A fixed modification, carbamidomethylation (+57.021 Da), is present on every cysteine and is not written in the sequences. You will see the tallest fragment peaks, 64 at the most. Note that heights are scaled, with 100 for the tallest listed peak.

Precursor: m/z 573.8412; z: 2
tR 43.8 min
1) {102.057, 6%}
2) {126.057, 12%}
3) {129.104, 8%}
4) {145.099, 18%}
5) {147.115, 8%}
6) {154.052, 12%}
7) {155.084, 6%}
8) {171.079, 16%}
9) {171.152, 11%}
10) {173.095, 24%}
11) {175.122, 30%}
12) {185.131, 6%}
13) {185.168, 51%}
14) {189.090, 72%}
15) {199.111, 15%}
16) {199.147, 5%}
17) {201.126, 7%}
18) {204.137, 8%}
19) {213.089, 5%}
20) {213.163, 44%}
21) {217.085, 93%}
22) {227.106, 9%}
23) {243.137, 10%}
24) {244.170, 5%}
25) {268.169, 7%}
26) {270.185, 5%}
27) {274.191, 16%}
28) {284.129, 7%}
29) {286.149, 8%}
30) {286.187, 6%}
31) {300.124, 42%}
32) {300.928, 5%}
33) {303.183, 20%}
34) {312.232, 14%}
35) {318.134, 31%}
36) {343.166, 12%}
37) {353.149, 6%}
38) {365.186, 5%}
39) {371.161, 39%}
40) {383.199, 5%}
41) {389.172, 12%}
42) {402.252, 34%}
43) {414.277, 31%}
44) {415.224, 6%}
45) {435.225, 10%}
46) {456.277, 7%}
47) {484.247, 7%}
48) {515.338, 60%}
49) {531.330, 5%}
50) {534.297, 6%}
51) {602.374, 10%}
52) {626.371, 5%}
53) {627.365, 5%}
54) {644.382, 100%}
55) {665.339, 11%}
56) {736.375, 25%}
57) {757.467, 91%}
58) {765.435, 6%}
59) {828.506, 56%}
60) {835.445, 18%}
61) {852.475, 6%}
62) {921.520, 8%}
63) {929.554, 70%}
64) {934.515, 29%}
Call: VIVVAMVNSSK - 0.99
Modifications: none; Precursor error: +17.4 ppm; Bond coverage: 7 of 10; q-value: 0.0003; Neutral mass: 1145.668 Da; Order not fixed by the main ion series: V1-I2, N8-S10
Fragment matches: 129.104 = y1-H2O, 147.115 = y1, 185.168 = a2, 213.163 = b2, 312.232 = b3, 435.225 = y4, 534.297 = y5, 665.339 = y6, 736.375 = y7, 835.445 = y8, 934.515 = y9

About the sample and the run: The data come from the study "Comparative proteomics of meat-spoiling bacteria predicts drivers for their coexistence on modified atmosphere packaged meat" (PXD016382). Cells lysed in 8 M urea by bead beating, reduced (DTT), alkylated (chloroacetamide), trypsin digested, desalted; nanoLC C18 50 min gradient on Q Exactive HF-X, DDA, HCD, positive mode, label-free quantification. Sample conditions: material: bacterial cells; medium: meat simulation medium; time: exponential growth phase. Proteins were proteolysed with trypsin. Measured on Q Exactive HF-X (HCD).